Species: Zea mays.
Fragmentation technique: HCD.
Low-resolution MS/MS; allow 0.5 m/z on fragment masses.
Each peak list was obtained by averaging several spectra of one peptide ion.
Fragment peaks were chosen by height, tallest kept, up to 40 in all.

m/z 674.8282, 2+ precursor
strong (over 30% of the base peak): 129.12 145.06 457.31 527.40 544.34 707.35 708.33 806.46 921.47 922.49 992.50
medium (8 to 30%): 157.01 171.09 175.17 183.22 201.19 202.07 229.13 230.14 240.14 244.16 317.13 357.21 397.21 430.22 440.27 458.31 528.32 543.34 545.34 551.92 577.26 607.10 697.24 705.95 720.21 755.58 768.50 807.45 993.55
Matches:
1. LDQADVYSPGAGR | 99%
PTMs: none | Chemical formula: C57H89N17O21 | Calculated mass: 1347.6419 Da | Matched intensity: 58%
Assigned peaks:
175.17  y(1)
201.19  a(2)
229.13  b(2)
357.21  b(3)
440.27  y(5)-NH3
457.31  y(5)
458.31  y(5) M+1
543.34  b(5)
544.34  y(6)
545.34  y(6) M+1
551.92  y(11)-H2O²⁺
707.35  y(7)
708.33  y(7) M+1
806.46  y(8)
807.45  y(8) M+1
921.47  y(9)
922.49  y(9) M+1
992.50  y(10)
993.55  y(10) M+1